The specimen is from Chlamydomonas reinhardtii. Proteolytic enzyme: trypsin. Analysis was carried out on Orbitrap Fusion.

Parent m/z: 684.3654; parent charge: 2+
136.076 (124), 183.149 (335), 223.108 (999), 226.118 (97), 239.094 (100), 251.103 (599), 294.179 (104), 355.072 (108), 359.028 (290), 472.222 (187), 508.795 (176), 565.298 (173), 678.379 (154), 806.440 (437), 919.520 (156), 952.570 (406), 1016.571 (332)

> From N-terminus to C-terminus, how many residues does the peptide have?
12 residues in total.

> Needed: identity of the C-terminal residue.
Lysine, i.e. K.

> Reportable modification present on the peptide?
Yep: oxidation on M9.

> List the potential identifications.
SYTPLQISM(ox)ALK, confident, 99%

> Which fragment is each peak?
136.076 is Y immonium, 223.108 is a2, 251.103 is b2, 508.795 is y9^2, 565.298 is y5, 678.379 is y6, 806.440 is y7, 919.520 is y8, 1016.571 is y9

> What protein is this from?
polyribonucleotide nucleotidyltransferase (CHLRE_04g214501v5, A0A2K3DTU2), residues 388 to 399.

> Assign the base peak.
Ion: a2. m/z: 223.108. Corresponds to the first 2 residues (SY), charge 1+, minus CO.

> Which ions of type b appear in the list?
b2.